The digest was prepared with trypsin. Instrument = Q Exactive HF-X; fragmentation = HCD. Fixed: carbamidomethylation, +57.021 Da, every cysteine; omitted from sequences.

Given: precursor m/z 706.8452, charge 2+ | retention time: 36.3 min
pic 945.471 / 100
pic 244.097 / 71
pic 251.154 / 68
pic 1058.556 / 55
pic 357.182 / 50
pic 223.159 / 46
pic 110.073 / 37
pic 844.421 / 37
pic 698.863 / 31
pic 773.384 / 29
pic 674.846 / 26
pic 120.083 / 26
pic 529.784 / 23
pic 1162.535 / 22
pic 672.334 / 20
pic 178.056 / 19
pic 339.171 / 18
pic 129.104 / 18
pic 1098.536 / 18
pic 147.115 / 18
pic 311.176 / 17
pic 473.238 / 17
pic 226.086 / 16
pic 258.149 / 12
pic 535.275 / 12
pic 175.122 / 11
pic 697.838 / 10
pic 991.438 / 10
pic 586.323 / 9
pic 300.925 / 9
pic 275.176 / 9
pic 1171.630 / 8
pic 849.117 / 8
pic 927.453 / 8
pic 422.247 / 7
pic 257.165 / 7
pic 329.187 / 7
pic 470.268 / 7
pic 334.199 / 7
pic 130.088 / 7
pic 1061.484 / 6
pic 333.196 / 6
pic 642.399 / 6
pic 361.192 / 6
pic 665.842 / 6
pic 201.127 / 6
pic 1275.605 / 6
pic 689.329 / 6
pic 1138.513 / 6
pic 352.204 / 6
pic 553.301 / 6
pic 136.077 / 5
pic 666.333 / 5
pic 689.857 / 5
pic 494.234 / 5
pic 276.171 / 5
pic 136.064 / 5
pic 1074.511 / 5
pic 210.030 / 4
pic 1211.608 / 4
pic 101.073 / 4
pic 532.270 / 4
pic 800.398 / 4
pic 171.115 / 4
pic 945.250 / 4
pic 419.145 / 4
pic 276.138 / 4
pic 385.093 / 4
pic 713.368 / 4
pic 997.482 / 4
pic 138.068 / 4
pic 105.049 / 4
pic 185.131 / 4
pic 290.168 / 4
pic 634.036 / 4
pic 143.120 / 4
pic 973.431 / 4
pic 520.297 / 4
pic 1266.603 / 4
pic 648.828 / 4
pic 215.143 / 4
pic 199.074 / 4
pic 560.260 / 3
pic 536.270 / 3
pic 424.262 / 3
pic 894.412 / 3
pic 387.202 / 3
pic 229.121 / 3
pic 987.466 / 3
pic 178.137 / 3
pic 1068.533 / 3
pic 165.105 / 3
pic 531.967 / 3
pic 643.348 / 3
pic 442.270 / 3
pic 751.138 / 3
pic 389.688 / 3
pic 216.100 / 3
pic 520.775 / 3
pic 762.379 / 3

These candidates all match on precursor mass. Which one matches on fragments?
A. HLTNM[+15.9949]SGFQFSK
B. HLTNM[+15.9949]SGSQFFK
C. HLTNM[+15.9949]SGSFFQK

C (HLTNM[+15.9949]SGSFFQK).

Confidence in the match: 99%
Fragment annotation: 251.154 [b2], 357.182 [y6 2+], 223.159 [a2], 110.073 [imm H], 674.846 [prec-CH4SO 2+], 120.083 [imm F], 1162.535 [y10], 129.104 [y1-H2O], 1098.536 [y10-CH4SO], 147.115 [y1], 311.176 [internal-LTN-H2O], 258.149 [y2-NH3], 697.838 [prec-H2O 2+], 991.438 [b9], 275.176 [y2], 422.247 [y3], 257.165 [y2-H2O], 329.187 [internal-LTN], 130.088 [y1-NH3], 1061.484 [y9], 1275.605 [y11], 1138.513 [b10], 352.204 [b3], 1074.511 [b10-CH4SO], 101.073 [imm Q], 800.398 [y7], 713.368 [y6], 997.482 [y9-CH4SO], 973.431 [b9-H2O]